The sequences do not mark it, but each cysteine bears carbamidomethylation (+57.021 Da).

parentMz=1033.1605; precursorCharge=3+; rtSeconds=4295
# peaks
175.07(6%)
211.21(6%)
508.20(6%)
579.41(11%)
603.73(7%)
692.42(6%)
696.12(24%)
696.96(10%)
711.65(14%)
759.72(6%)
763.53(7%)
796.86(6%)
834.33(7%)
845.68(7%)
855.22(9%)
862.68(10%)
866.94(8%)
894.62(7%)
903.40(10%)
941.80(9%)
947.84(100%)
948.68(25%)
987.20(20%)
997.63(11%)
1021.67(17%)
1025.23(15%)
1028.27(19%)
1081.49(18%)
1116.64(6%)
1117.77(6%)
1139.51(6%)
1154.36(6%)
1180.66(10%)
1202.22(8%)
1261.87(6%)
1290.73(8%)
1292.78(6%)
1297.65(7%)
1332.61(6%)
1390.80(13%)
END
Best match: VAETINYGDHGSTFAGSPLVCSAAIAVM(+15.99)DK
Reliability: 0.90
Competing matches: none close
PTMs: oxidation on M28; Monoisotopic mass: 3096.4532 Da; Precursor mass error: +2.1 ppm; Explained intensity: 29%; Backbone bonds with an ion: 10 of 29; Order not shown by the fragments: V1-I5, N6-Y7, G8-S17, P18-L19, C21-S22, V27-K30
Identified fragments: 508.20 (y4), 579.41 (y5), 692.42 (y6), 696.12 (y13 2+), 763.53 (y7), 834.33 (y8), 845.68 (b17-H2O 2+), 903.40 (b18 2+ or y9-H2O), 1081.49 (y10), 1116.64 (y22-H2O 2+), 1139.51 (b11-H2O), 1154.36 (y23 2+), 1180.66 (y11), 1292.78 (y25 2+), 1390.80 (y13)

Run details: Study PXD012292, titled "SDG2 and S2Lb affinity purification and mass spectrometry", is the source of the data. Sample from Arabidopsis thaliana. Digestion: trypsin. For these measurements the instrument was Orbitrap Fusion. The fragment scans are low resolution (about ±0.5 m/z).